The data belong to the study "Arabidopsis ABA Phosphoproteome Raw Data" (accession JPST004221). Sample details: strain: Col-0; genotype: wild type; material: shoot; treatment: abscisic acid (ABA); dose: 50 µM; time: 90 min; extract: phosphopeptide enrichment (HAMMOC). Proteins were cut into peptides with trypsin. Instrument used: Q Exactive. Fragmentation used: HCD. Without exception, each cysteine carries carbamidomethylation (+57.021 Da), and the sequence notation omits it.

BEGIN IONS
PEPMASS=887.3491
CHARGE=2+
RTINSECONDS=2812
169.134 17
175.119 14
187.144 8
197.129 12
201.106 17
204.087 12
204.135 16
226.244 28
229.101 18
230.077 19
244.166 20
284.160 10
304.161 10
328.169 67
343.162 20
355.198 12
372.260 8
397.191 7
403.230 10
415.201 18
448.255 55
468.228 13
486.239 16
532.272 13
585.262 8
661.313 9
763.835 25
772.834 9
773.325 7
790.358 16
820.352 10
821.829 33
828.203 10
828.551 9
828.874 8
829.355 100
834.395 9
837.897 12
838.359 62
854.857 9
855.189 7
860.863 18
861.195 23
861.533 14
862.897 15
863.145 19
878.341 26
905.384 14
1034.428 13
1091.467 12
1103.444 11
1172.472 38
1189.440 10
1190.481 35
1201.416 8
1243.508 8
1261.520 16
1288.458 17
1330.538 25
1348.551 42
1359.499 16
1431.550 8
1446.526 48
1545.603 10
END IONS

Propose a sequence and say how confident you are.
MPVSASS(ph)EDEEEVER
Certainty: 98%

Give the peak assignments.
internal PV-CO at 169.134, y1+ at 175.119, internal PV at 197.129, a2+ at 201.106, b2+ at 229.101, internal PVS at 284.160, y2+ at 304.161, b3+ at 328.169, internal PVSA at 355.198, b4-H2O+ at 397.191, y3+ at 403.230, b4+ at 415.201, b5-H2O+ at 468.228, b5+ at 486.239, y4+ at 532.272, y5+ at 661.313, y14-H3PO4++ at 772.834, y6-NH3+ at 773.325, y6+ at 790.358, y14++ at 821.829, precursor-H3PO4++ at 838.359, precursor-H2O++ at 878.341, y7+ at 905.384, y8+ at 1034.428, y9-H3PO4+ at 1103.444, y10-H3PO4+ at 1190.481, y9+ at 1201.416, y11-H3PO4+ at 1261.520, y10+ at 1288.458, y12-H3PO4+ at 1348.551, y11+ at 1359.499, y12+ at 1446.526, y13+ at 1545.603

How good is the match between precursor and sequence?
The calculated m/z is 887.3479, so the error is +1.4 ppm.

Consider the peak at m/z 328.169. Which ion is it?
Peak m/z 328.169 -> b3+: the first 3 residues (MPV), charge 1+.

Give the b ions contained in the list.
b2, b3, b4 and b5.